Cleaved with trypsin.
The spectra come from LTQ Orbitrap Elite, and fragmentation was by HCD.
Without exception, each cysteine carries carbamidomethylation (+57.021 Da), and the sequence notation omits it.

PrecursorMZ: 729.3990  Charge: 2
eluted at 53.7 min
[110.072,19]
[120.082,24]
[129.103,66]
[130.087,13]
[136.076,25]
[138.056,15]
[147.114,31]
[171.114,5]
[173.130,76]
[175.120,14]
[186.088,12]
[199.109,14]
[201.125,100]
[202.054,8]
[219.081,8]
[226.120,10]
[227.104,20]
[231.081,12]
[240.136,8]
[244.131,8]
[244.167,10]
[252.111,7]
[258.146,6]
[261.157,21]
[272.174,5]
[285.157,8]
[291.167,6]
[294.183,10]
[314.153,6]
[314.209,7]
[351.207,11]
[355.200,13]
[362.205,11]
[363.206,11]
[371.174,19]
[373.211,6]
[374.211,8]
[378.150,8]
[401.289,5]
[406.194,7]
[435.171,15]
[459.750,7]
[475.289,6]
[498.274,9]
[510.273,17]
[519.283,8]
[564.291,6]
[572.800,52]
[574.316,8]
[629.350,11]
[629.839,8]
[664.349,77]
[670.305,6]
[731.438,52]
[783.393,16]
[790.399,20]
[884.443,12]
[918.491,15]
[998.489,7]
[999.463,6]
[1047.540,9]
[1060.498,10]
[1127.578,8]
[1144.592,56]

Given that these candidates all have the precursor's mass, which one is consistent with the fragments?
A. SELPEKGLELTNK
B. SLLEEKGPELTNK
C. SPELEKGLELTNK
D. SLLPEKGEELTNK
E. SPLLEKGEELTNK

Answer: D, SLLPEKGEELTNK.

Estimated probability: 99%
Fragment assignments: 201.125 b(2); 173.130 a(2); 129.103 y(1)-H2O; 1144.592 y(10); 572.800 y(10)^2; 147.114 y(1); 261.157 y(2); 790.399 y(7); 227.104 internal PE; 918.491 y(8); 199.109 internal PE-CO; 130.087 y(1)-NH3; 355.200 internal PEK; 362.205 y(3); 1047.540 y(9); 244.131 y(2)-NH3; 240.136 internal EK-H2O; 314.209 b(3); 459.750 y(8)^2; 564.291 y(10)-NH3^2; 670.305 internal PEKGEE; 258.146 internal EK; 475.289 y(4)